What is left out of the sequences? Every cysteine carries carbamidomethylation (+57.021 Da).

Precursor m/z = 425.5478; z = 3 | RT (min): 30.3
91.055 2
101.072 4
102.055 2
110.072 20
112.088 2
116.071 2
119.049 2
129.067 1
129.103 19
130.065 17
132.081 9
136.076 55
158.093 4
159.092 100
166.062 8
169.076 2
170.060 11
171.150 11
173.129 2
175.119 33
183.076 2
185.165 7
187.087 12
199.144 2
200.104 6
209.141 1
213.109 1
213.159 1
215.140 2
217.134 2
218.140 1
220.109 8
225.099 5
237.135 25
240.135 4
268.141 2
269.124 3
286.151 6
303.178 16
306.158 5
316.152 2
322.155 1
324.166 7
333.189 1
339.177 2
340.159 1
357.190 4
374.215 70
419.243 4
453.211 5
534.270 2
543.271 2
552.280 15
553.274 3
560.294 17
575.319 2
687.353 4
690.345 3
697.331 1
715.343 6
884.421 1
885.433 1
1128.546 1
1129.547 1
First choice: VHSIDYWAQR (confident)
Elemental formula: C58H83N17O16 | Theoretical neutral mass: 1273.6204 Da | Error: +0.9 ppm | Intensity explained: 73% | Backbone bonds with an ion: 7 of 9 | Precursor neutral mass: 1273.622 Da | Residues whose order the peaks leave open: V1-H2, I4-D5
Peak assignments: imm Q at 101.072; imm H at 110.072; imm R-NH3 at 112.088; imm Y at 136.076; y_1-NH3 at 158.093; imm W at 159.092; y_1 at 175.119; internal AQ at 200.104; a_2 at 209.141; internal HS at 225.099; b_2 at 237.135; y_2-NH3 at 286.151; y_2 at 303.178; b_3-H2O at 306.158; internal SID at 316.152; b_3 at 324.166; y_3-NH3 at 357.190; y_3 at 374.215; b_4-H2O at 419.243; internal HSID at 453.211; b_5-H2O at 534.270; y_4-NH3 at 543.271; b_5 at 552.280; y_4 at 560.294; b_6-H2O at 697.331; b_6 at 715.343

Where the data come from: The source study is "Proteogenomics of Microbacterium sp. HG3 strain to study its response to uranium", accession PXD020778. Sampled organism(s): Microbacterium sp. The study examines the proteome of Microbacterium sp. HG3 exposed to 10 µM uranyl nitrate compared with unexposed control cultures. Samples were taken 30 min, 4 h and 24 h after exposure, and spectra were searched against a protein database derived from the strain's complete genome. Sample details: strain: HG3. The protease here was trypsin. The peptides were measured on Q Exactive HF.